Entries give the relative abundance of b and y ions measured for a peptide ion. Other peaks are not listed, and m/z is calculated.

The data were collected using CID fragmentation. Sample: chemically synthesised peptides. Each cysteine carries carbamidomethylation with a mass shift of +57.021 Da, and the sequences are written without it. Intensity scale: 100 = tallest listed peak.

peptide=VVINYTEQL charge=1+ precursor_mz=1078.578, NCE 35
947.483, 100 b8 / 819.425, 48 b7 /
589.334, 29 b5 / 767.357, 23 y6 /
880.441, 21 y7 / 490.251, 14 y4 /
690.382, 14 b6 / 653.314, 13 y5 /
426.271, 3 b4 / 389.203, 1 y3

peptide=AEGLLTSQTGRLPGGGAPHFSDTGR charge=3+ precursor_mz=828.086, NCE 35
999.991, 100 y20++ / 1056.533, 71 y21++ /
949.467, 57 y19++ / 1075.535, 35 b22++ /
628.294, 28 y13++ / 916.427, 28 y8 /
1141.585, 20 y23++ / 791.398, 19 y16++ /
841.922, 19 y17++ / 333.188, 16 y3 /
458.717, 16 y8++ / 905.951, 16 y18++ /
682.315, 15 y6 / 1255.581, 15 y13 /
1227.669, 14 b12 / 783.915, 9 b17++ /
901.463, 9 b9 / 1566.823, 9 b17 /
974.505, 8 b20++ / 535.247, 7 y5 /
684.836, 5 y14++ / 762.887, 5 y15++ /
819.374, 5 y7 / 1114.585, 5 b11 /
258.108, 4 b3 / 371.193, 4 b4 /
557.796, 4 b11++ / 1158.529, 4 y12 /
410.191, 3 y7++ / 484.277, 3 b5 /
585.324, 3 b6 / 748.397, 3 b16++ /
1044.486, 3 y10 / 1113.075, 3 y22++ /
551.257, 2 y11++ / 614.338, 2 b12++ /
800.415, 2 b8 / 987.464, 2 y9 /
1018.021, 2 b21++ / 1101.507, 2 y11 /
1154.569, 2 b24++ / 448.215, 1 y4 /
522.747, 1 y10++ / 579.768, 1 y12++ /
662.865, 1 b13++ / 672.356, 1 b7 /
719.886, 1 b15++ / 1368.666, 1 y14

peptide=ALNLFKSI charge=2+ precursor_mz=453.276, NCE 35
721.424, 100 y6 / 494.297, 67 y4 /
412.255, 37 b4 / 774.451, 37 b7 /
219.134, 32 y2 / 185.128, 31 b2 /
687.419, 29 b6 / 559.324, 28 b5 /
607.381, 26 y5 / 299.171, 25 b3 /
361.216, 24 y6++ / 387.729, 20 b7++ /
347.229, 13 y3 / 417.758, 6 y7++ /
132.102, 5 y1 / 344.213, 1 b6++

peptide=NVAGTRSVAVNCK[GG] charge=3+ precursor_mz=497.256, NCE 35
638.825, 100 y11++ / 603.306, 13 y10++ /
214.119, 8 b2 / 478.270, 6 b10++ /
535.229, 3 y3 / 705.335, 3 y5 /
285.156, 2 b3 / 393.217, 2 b8++ /
688.359, 2 y12++ / 443.225, 1 b5 /
574.796, 1 y9++ / 615.306, 1 b12++ /
634.298, 1 y4

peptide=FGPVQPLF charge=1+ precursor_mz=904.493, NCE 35
529.277, 100 b5 / 739.414, 70 b7 /
700.403, 35 y6 / 401.218, 15 b4 /
504.282, 15 y4 / 376.223, 10 y3 /
626.330, 7 b6 / 757.424, 4 y7 /
279.170, 3 y2 / 302.150, 3 b3

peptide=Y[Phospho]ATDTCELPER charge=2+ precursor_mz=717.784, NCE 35
401.214, 100 y3 / 1034.354, 71 b8 /
514.298, 25 y4 / 803.372, 18 y6 /
904.419, 16 y7 / 1019.446, 14 y8 /
921.270, 13 b7 / 560.751, 11 y9++ /
1120.494, 11 y9 / 632.196, 10 b5 /
643.341, 10 y5 / 416.122, 8 b3 /
402.189, 7 y6++ / 315.074, 6 b2 /
1260.449, 4 b10 / 531.149, 3 b4 /
596.269, 3 y10++ / 792.227, 3 b6

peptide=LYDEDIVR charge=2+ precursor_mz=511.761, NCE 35
746.368, 100 y6 / 277.155, 23 b2 /
502.298, 10 y4 / 631.341, 10 y5 /
909.431, 9 y7 / 392.182, 6 b3 /
274.187, 4 y2 / 387.271, 3 y3 /
848.404, 3 b7 / 175.119, 2 y1 /
455.219, 2 y7++ / 636.251, 2 b5 /
749.335, 2 b6

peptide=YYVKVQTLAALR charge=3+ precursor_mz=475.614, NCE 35
549.853, 100 y10++ / 430.277, 18 y4 /
327.134, 12 b2 / 631.385, 10 y11++ /
500.319, 7 y9++ / 359.240, 5 y3 /
543.361, 4 y5 / 498.282, 3 b8++ /
644.409, 3 y6 / 882.472, 3 b7 /
426.202, 2 b3 / 441.740, 2 b7++ /
533.800, 2 b9++ / 272.184, 1 y5++ /
288.203, 1 y2 / 391.216, 1 b6++ /
871.536, 1 y8